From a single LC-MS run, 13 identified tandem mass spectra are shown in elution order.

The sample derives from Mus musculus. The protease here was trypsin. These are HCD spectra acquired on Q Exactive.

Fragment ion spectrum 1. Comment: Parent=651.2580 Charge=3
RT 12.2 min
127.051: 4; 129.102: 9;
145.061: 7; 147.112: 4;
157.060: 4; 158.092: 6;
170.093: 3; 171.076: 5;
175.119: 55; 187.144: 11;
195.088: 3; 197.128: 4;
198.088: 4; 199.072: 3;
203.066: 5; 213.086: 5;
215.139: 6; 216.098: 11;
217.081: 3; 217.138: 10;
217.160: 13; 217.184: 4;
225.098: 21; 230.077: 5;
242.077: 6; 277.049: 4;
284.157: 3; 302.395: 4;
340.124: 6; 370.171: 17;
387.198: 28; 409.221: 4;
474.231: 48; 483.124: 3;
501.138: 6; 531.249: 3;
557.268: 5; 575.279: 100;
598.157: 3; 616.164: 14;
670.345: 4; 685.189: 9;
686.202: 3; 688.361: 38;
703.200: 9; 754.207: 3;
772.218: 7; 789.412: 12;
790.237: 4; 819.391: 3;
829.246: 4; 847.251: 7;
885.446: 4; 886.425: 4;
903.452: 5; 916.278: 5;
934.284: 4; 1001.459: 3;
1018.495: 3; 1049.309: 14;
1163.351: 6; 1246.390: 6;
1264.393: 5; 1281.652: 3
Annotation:
175.119  y1 +R
387.198  y3 +PD
474.231  y4 +S
575.279  y5 +T
688.361  y6 +L
789.412  y7 +T
903.452  y8 +N
225.098  b2 +HS
340.124  b3 +D
501.138  b4 +C[+58.0055]
616.164  b5 +D
703.200  b6 +S
790.237  b7 +S
847.251  b8 +G
934.284  b9 +S
1049.309  b10 +D
1163.351  b11 +N
1264.393  b12 +T
158.092  y1-17
370.171  y3-17
557.268  y5-18
670.345  y6-18
885.446  y8-18
886.425  y8-17
1001.459  y9-17
483.124  b4-18
598.157  b5-18
685.189  b6-18
772.218  b7-18
829.246  b8-18
916.278  b9-18
1246.390  b12-18
127.051  internal SG-18
145.061  internal SG
187.144  internal TL-28
197.128  internal TL-18
198.088  internal NT-18
203.066  internal SD
213.086  internal PD
215.139  internal TL
216.098  internal NT
230.077  internal DN
277.049  internal DC[+58.0055]
Suggested sequence: HSDC[+58.0055]DSSGSDNTLTSPDR
ID confidence: 90%
Source protein: Serine/threonine-protein kinase VRK3 (Vrk3, Q8K3G5)

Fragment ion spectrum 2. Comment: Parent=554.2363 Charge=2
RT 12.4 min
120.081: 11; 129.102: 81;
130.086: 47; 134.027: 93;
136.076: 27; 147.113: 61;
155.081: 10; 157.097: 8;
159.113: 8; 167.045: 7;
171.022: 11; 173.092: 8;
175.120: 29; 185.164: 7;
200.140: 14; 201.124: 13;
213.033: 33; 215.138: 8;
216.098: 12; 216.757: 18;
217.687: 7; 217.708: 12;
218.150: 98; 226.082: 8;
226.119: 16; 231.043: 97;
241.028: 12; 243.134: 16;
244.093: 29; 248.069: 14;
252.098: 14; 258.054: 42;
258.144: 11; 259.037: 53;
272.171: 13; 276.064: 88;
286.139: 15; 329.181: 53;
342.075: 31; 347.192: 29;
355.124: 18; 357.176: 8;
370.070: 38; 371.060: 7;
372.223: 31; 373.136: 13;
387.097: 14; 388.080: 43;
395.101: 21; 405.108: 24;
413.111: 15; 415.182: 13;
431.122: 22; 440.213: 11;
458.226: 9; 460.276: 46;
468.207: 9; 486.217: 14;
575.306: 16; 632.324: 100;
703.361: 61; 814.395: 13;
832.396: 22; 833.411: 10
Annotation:
147.113  y1 +K
218.150  y2 +A
347.192  y3 +E
460.276  y4 +I
575.306  y5 +D
632.324  y6 +G
703.361  y7 +A
832.396  y8 +E
276.064  b2 +C[+58.0055]N
405.108  b3 +E
129.102  y1-18
130.086  y1-17
200.140  y2-18
201.124  y2-17
329.181  y3-18
814.395  y8-18
258.054  b2-18
259.037  b2-17
387.097  b3-18
388.080  b3-17
134.027  a1
248.069  a2
215.138  internal IE-28
216.098  internal NE-28
226.082  internal NE-18
243.134  internal IE
244.093  internal NE
286.139  internal GDI
357.176  internal AGDI
373.136  internal EAGD
415.182  internal GDIE
Suggested sequence: C[+58.0055]NEAGDIEAK
ID confidence: 90%
Source protein: Protein FRG1 (Frg1, P97376)

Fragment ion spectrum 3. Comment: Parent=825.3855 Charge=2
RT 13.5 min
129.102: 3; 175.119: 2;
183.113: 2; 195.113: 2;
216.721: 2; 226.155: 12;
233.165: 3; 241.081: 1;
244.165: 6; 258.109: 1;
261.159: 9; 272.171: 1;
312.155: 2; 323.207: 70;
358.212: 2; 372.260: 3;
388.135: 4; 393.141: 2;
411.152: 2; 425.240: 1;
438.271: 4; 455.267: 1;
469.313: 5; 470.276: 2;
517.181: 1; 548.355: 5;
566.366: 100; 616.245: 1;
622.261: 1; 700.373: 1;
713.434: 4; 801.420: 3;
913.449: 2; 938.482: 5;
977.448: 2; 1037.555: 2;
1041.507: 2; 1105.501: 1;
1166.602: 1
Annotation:
175.119  y1 +R
622.261  y5
977.448  y10
1105.501  y11 +Q
258.109  b2 +QE
913.449  y10-64
1041.507  y11-64
241.081  b2-17
Suggested sequence: QETSVQGGGALAM(ox)NDR
ID confidence: 90%
Modified residues: oxidation on M13
Calculated mass: 1648.7475 Da
Source protein: Inner nuclear membrane protein Man1 (Lemd3, Q9WU40)

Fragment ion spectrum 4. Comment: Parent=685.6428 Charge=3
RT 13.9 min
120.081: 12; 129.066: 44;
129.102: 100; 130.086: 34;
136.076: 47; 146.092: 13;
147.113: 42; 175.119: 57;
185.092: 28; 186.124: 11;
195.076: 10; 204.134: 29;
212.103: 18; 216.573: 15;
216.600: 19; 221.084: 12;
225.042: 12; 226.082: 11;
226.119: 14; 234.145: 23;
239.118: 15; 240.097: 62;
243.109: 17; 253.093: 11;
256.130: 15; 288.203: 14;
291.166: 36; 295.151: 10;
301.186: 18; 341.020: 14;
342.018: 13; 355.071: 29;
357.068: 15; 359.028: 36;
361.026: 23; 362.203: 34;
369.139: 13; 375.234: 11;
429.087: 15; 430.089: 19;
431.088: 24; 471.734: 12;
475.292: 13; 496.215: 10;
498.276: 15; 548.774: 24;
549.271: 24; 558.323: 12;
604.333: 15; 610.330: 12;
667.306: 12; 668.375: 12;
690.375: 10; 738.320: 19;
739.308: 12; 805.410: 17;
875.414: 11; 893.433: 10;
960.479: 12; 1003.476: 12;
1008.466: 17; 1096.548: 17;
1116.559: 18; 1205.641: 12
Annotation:
147.113  y1 +K
204.134  y2 +G
291.166  y3 +S
362.203  y4 +A
475.292  y5 +I
604.333  y6 +E
893.433  y8 +C[+58.0055]K
1008.466  y9 +D
129.102  y1-18
130.086  y1-17
186.124  y2-18
240.097  b2-17
369.139  b3-17
496.215  b4-18
738.320  b6-18
739.308  b6-17
136.076  immonium Y
Suggested sequence: QQEQNQYQDC[+58.0055]KEIASGK
ID confidence: 90%
Source protein: Centrosomal protein of 120 kDa (Cep120, Q7TSG1)

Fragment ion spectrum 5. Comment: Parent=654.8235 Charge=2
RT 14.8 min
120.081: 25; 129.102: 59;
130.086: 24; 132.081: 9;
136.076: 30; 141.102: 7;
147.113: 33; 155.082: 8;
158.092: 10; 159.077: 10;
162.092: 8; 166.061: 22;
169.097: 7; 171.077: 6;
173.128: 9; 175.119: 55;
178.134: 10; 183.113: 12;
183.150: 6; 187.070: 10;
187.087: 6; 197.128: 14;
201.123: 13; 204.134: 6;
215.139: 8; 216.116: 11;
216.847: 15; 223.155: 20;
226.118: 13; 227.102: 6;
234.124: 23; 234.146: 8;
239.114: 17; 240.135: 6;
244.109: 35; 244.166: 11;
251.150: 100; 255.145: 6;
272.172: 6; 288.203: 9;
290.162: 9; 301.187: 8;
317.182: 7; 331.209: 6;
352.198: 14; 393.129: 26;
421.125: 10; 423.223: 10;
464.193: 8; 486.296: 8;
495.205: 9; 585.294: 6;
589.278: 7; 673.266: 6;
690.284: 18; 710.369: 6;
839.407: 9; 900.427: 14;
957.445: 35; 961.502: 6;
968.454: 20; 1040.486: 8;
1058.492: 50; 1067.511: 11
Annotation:
175.119  y1 +R
464.193  y3 +QC[+58.0055]
690.284  y5 +PE
900.427  y7 +PL
957.445  y8 +G
1058.492  y9 +T
251.150  b2 +LH
352.198  b3 +T
158.092  y1-17
673.266  y5-17
1040.486  y9-18
589.278  y10-18^2
223.155  a2
Suggested sequence: LHTGPLPEQC[+58.0055]R
ID confidence: 90%
Source protein: Mediator of RNA polymerase II transcription subunit 19 (Med19, Q8C1S0)

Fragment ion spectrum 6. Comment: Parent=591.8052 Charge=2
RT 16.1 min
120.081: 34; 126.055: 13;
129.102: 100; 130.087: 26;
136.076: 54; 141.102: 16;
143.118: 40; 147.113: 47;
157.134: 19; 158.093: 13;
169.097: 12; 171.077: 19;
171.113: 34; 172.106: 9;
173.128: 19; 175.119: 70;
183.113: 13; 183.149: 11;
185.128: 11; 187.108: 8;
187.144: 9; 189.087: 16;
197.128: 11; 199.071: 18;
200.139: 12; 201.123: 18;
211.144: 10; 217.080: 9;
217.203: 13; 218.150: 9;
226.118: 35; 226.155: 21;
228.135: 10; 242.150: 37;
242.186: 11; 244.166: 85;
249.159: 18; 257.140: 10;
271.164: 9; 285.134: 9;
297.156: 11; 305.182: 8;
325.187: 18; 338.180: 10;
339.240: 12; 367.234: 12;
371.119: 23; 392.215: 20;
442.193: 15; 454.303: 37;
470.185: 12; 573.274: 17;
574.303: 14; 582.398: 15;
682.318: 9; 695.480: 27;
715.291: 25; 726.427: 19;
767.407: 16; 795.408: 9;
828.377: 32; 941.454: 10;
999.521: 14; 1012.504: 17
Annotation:
175.119  y1 +R
715.291  y5
828.377  y6 +L
941.454  y7 +I
1012.504  y8 +A
171.113  b2 +AV
242.150  b3 +A
158.093  y1-17
143.118  a2
Suggested sequence: AVAILC[+58.0055]NHQR
ID confidence: 90%
Source protein: DNA topoisomerase 1 (Top1, Q04750)

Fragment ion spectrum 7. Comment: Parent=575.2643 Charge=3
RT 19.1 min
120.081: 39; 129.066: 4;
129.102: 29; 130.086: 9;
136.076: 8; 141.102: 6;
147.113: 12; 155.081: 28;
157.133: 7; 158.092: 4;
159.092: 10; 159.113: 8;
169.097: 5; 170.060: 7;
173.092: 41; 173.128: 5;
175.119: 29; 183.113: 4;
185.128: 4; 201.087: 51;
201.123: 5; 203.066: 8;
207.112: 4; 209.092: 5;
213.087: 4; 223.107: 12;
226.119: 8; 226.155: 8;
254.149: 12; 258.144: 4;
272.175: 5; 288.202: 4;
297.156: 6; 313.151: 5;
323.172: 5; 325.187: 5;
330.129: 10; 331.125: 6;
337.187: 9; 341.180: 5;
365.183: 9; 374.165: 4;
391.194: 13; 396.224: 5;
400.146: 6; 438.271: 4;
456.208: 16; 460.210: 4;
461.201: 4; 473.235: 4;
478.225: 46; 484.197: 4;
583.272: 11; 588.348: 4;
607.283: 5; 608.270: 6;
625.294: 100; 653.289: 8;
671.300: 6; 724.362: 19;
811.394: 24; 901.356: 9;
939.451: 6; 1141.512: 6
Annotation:
175.119  y1 +R
391.194  y3 +SE
478.225  y4 +S
625.294  y5 +F
313.151  y5^2
724.362  y6 +V
811.394  y7 +S
939.451  y8 +Q
1141.512  y10 +SD
201.087  b2 +AE
330.129  b3 +E
583.272  b6 +PGV
158.092  y1-17
374.165  y3-17
460.210  y4-18
461.201  y4-17
607.283  y5-18
608.270  y5-17
173.092  a2
155.081  internal PG
203.066  internal SD
254.149  internal PGV
331.125  internal SDQ
341.180  internal PGVS
456.208  internal PGVSD
120.081  immonium F
Suggested sequence: AEEPGVSDQSVFSSER
ID confidence: 99%
Modified residues: none
Calculated mass: 1722.7697 Da
Source protein: Lamina-associated polypeptide 2, isoforms alpha/zeta (Tmpo, Q61033)

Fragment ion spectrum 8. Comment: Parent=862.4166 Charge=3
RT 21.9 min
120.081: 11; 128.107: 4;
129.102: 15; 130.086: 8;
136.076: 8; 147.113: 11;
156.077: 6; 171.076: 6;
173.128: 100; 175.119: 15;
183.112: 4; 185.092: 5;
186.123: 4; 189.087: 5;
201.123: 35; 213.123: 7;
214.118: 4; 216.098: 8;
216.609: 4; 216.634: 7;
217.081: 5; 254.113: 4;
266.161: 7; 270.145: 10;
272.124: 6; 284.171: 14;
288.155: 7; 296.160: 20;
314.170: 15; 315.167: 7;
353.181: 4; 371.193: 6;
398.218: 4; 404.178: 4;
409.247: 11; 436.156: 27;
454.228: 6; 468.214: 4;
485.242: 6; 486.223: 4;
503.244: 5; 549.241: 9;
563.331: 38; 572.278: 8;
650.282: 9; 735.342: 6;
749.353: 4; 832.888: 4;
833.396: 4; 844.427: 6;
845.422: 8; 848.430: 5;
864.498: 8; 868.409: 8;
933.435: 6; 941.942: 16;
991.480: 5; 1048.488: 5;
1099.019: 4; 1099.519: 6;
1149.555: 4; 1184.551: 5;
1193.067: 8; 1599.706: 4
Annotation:
147.113  y1 +K
284.171  y2 +H
398.218  y3 +N
485.242  y4 +S
572.278  y5 +S
735.342  y6 +Y
848.430  y7 +I
832.888  y14^2
868.409  y15^2 +A
941.942  y16^2 +F
991.480  y17^2 +V
1048.488  y18^2 +N
1099.019  y19^2 +T
1149.555  y20^2 +T
1193.067  y21^2 +S
201.123  b2 +SL
288.155  b3 +S
129.102  y1-18
130.086  y1-17
266.161  y2-18
468.214  y4-17
933.435  y16-17^2
1184.551  y21-17^2
183.112  b2-18
270.145  b3-18
371.193  b4-18
833.396  b8-17
173.128  a2
171.076  internal ST-18
186.123  internal NV-28
189.087  internal ST
214.118  internal NV
216.098  internal TN
315.167  internal TNV
404.178  internal STTN
120.081  immonium F
136.076  immonium Y
1099.519  y19^2+i
Suggested sequence: SLSTTNVFAC[+58.0055]SDRPTVIYSSNHK
ID confidence: 90%
Source protein: DNA damage-binding protein 1 (Ddb1, Q3U1J4)

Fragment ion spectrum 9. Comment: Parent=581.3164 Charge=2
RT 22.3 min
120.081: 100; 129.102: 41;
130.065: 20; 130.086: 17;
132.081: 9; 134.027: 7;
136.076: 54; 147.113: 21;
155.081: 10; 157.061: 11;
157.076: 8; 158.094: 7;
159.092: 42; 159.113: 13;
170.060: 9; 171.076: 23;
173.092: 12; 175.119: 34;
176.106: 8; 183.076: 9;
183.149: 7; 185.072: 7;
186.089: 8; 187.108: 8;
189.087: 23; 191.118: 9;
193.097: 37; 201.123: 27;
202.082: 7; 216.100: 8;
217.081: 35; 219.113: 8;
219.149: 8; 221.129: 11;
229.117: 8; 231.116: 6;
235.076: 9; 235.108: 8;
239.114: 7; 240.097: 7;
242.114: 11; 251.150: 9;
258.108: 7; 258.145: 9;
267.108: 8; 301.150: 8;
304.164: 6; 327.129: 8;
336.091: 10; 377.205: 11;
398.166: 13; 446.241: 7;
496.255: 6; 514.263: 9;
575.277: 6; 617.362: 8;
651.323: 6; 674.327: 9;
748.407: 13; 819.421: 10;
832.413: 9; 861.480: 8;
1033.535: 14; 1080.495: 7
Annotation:
175.119  y1 +R
304.164  y2 +E
617.362  y5 +TVL
748.407  y6 +M
861.480  y7 +I
1033.535  y9 +GD
301.150  b3 +KGD
158.094  y1-17
Suggested sequence: KGDIMTVLER
ID confidence: 90%
Modified residues: none
Calculated mass: 1160.6223 Da
Source protein: Breast cancer anti-estrogen resistance protein 1 (Bcar1, Q61140)

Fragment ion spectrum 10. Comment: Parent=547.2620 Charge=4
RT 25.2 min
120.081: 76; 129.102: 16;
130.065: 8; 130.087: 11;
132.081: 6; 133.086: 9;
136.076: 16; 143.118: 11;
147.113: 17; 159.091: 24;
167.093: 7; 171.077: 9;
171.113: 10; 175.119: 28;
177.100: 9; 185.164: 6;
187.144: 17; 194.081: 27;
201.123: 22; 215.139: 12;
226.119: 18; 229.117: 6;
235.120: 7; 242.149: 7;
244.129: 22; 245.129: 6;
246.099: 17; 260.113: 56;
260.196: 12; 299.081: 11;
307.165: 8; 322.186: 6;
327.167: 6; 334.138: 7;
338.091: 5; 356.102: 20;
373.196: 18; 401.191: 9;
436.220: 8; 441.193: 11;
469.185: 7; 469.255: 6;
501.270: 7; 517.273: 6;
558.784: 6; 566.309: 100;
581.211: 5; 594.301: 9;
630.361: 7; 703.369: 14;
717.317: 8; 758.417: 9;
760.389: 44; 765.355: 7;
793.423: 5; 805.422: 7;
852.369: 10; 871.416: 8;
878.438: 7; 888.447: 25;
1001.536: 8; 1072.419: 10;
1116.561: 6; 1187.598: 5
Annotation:
175.119  y1 +R
322.186  y2 +F
469.255  y3 +F
566.309  y4 +P
703.369  y5 +H
760.389  y6 +G
888.447  y7 +Q
1001.536  y8 +I
501.270  y8^2
1116.561  y9 +D
558.784  y9^2
1187.598  y10 +A
594.301  y10^2
171.113  b2 +LG
469.185  b4 +C[+58.0055]H
852.369  b8
871.416  y7-17
143.118  a2
441.193  a4
201.123  internal DI-28
226.119  internal PQ
229.117  internal DI
235.120  internal HP
242.149  internal IQ
245.129  internal PF
299.081  internal C[+58.0055]H
327.167  internal PQT
334.138  internal FAD
356.102  internal GC[+58.0055]H
120.081  immonium F
Suggested sequence: LGC[+58.0055]HPQTGFADIQGHPFFR
ID confidence: 90%
Source protein: Protein kinase C iota type (Prkci, Q62074)

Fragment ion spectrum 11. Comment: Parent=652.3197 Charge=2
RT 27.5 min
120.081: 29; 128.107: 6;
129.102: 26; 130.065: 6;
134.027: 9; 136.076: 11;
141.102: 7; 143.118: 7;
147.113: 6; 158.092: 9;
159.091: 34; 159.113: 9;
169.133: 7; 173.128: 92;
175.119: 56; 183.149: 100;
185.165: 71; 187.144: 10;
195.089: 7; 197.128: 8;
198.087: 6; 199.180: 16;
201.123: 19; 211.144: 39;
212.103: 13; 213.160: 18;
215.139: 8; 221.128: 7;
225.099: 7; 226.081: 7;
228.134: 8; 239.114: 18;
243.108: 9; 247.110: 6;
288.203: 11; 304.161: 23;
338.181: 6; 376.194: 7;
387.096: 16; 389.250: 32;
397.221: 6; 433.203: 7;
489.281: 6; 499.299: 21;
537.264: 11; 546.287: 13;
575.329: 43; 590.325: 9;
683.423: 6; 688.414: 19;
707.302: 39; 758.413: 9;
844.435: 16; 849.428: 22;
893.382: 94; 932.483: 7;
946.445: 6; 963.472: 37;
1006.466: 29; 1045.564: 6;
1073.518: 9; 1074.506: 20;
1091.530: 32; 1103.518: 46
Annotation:
175.119  y1 +R
304.161  y2 +E
433.203  y3 +E
546.287  y4 +L
707.302  y5 +C[+58.0055]
893.382  y6 +W
1006.466  y7 +L
1103.518  y8 +P
201.123  b2 +TV
158.092  y1-17
173.128  a2
397.221  internal PLW
159.091  immonium W
Suggested sequence: TVPLWC[+58.0055]LEER
ID confidence: 90%
Source protein: Breast cancer anti-estrogen resistance protein 3 homolog (Bcar3, Q9QZK2)

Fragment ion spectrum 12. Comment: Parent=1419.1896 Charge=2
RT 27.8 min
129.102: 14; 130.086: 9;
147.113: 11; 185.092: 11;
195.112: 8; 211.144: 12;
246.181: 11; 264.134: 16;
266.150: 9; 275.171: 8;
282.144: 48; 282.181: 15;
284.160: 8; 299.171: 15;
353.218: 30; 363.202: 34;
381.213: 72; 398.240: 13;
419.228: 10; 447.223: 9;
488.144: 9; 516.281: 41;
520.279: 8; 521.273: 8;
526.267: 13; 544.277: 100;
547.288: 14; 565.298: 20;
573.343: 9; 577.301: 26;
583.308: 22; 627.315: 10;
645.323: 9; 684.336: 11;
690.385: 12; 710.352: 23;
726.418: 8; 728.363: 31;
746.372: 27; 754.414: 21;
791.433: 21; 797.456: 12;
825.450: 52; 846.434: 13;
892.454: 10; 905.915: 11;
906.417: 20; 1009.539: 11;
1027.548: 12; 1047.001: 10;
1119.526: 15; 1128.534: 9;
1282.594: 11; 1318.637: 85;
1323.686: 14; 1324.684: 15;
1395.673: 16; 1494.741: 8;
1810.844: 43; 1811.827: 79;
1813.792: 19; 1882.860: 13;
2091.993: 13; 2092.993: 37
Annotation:
147.113  y1 +K
246.181  y2 +V
520.279  y4 +C[+58.0055]L
577.301  y5 +G
690.385  y6 +L
791.433  y7 +T
1323.686  y13
905.915  y18^2
2091.993  y21 +PLA
583.308  b6
746.372  b7 +Y
1027.548  b10 +PLA
129.102  y1-18
130.086  y1-17
1119.526  y22-17^2
185.092  b2-18
282.144  b3-18
565.298  b6-18
728.363  b7-18
1009.539  b10-18
266.150  internal PSV-18
282.181  internal PLA
284.160  internal PSV
381.213  internal PPSV
447.223  internal PSVY
488.144  internal PGC[+58.0055]GD
544.277  internal PPSVY
906.417  y18^2+i
1324.684  y13+i
Suggested sequence: TTPPSVYPLAPGC[+58.0055]GDTTGSSVTLGC[+58.0055]LVK
ID confidence: 90%

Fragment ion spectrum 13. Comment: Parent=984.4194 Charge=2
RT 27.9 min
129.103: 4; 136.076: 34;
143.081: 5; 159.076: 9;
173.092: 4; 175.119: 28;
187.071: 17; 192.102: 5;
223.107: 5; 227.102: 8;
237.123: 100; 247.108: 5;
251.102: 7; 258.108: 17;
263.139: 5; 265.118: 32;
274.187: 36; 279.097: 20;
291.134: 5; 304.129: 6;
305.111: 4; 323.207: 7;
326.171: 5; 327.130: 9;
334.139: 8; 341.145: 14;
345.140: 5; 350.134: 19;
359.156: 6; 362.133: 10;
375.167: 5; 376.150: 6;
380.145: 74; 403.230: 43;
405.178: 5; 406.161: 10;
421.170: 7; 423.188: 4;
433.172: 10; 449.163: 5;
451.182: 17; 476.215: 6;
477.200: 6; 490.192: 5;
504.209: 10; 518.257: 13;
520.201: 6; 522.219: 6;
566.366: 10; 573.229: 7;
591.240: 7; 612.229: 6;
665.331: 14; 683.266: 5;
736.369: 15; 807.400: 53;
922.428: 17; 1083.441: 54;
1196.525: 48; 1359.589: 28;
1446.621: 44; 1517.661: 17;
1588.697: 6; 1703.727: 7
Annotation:
175.119  y1 +R
274.187  y2 +V
403.230  y3 +E
518.257  y4 +D
665.331  y5 +F
736.369  y6 +A
807.400  y7 +A
922.428  y8 +D
1083.441  y9 +C[+58.0055]
1196.525  y10 +L
1359.589  y11 +Y
1446.621  y12 +S
1517.661  y13 +A
1588.697  y14 +A
1703.727  y15 +D
265.118  b2 +TY
380.145  b3 +D
451.182  b4 +A
522.219  b5 +A
247.108  b2-18
362.133  b3-18
433.172  b4-18
504.209  b5-18
591.240  b6-18
237.123  a2
423.188  a4
143.081  internal AA
159.076  internal AS
187.071  internal DA
223.107  internal SY-28
251.102  internal SY
258.108  internal DAA
279.097  internal YD
334.139  internal AFD
345.140  internal DAAS
350.134  internal YDA
405.178  internal DAAF
421.170  internal YDAA
136.076  immonium Y
Suggested sequence: TYDAASYLC[+58.0055]DAAFDEVR
ID confidence: 90%
Source protein: Lamina-associated polypeptide 2, isoforms alpha/zeta (Tmpo, Q61033)